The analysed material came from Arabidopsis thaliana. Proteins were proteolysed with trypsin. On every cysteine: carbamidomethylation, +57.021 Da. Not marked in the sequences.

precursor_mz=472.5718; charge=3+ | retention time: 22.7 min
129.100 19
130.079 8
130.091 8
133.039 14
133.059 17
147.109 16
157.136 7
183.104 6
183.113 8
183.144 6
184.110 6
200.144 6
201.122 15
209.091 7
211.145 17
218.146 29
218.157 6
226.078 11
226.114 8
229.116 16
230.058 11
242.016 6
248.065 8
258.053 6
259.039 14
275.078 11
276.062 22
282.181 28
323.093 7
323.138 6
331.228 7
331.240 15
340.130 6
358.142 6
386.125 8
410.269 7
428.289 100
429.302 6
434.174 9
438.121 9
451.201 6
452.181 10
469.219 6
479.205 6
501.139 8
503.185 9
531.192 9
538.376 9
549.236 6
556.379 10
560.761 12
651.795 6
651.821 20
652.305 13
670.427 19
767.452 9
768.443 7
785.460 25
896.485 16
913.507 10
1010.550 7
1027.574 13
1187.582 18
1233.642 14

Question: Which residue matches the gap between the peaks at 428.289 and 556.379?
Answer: A gap of 128.090 fits lysine (K), residue mass 128.095.

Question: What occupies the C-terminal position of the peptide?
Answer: Residue: lysine (K).

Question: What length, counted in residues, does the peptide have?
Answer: Length: 12 residues.

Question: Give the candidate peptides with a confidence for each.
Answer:
1. LDCNQDNKPLAK (prob. 99%)

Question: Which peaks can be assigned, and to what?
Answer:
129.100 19 none
130.079 8 none
130.091 8 none
133.039 14 none
133.059 17 none
147.109 16 none
157.136 7 none
183.104 6 none
183.113 8 none
183.144 6 none
184.110 6 none
200.144 6 none
201.122 15 a2
209.091 7 none
211.145 17 none
218.146 29 y2
218.157 6 none
226.078 11 none
226.114 8 none
229.116 16 b2
230.058 11 none
242.016 6 none
248.065 8 none
258.053 6 none
259.039 14 none
275.078 11 none
276.062 22 none
282.181 28 internal PLA
323.093 7 none
323.138 6 none
331.228 7 y3
331.240 15 none
340.130 6 none
358.142 6 none
386.125 8 none
410.269 7 none
428.289 100 y4
429.302 6 none
434.174 9 none
438.121 9 none
451.201 6 none
452.181 10 none
469.219 6 none
479.205 6 none
501.139 8 none
503.185 9 b4
531.192 9 none
538.376 9 none
549.236 6 none
556.379 10 y5
560.761 12 none
651.795 6 none
651.821 20 y11^2
652.305 13 none
670.427 19 y6
767.452 9 y7-H2O
768.443 7 none
785.460 25 y7
896.485 16 y8-NH3
913.507 10 y8
1010.550 7 none
1027.574 13 none
1187.582 18 y10
1233.642 14 none